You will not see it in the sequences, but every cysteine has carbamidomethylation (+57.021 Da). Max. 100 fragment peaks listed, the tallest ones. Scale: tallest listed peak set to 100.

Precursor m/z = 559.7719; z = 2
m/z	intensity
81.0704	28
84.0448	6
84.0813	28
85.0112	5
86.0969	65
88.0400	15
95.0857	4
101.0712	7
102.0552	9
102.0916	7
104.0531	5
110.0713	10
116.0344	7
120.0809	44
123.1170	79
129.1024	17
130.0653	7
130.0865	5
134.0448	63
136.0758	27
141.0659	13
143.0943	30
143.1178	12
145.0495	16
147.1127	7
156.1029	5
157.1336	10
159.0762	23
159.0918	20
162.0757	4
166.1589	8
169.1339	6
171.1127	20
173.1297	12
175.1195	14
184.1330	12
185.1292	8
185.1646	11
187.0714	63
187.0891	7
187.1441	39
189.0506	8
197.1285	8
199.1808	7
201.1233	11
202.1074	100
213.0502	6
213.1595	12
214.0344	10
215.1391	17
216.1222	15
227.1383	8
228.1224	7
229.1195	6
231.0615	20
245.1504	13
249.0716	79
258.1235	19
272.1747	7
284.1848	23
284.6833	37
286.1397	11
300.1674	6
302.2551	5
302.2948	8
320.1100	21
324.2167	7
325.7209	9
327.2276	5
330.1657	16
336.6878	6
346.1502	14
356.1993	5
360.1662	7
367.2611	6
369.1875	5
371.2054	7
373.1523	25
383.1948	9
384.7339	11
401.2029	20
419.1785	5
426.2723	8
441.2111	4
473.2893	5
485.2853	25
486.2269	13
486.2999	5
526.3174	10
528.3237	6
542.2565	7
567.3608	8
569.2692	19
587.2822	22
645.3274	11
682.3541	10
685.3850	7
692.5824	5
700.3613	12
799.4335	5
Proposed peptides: {"TLDAWIVADN[+0.9840]": "99%"}
Modified residues: deamidation on N10
Monoisotopic mass: 1117.5292 Da
Matched intensity: 33%
From protein: nucleoside-diphosphate kinase (Esi_0101_0041, D7FGR6)
Residues: 228-237
Species: Ectocarpus siliculosus
Order not fixed by the main ion series: T1-L2
Fragment assignments:
imm L/I: 86.0969
imm D: 88.0400
y1-H2O: 116.0344
y1: 134.0448
imm W: 159.0918
a2: 187.1441
b2-H2O: 197.1285
b2: 215.1391
y2-H2O: 231.0615
y2: 249.0716
VAD internal: 286.1397
y3: 320.1100
b3: 330.1657
AWI internal: 371.2054
DAW internal: 373.1523
b4-H2O: 383.1948
b4: 401.2029
y4: 419.1785
b5-H2O: 569.2692
b5: 587.2822
b6-H2O: 682.3541
b6: 700.3613
b7: 799.4335

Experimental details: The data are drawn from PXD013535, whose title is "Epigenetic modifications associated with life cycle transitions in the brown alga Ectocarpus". Biological source: Ectocarpus siliculosus. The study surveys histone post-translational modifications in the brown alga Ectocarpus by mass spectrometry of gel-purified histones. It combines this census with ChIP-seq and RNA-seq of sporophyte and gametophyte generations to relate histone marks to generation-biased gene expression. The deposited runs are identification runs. Experimental condition: strain: Ec32; material: histones from isolated nuclei; extract: acid-extracted histones, SDS-PAGE gel band, protease digest. enzyme=trypsin. The instrument in this experiment was Q Exactive HF-X; ions were fragmented by HCD.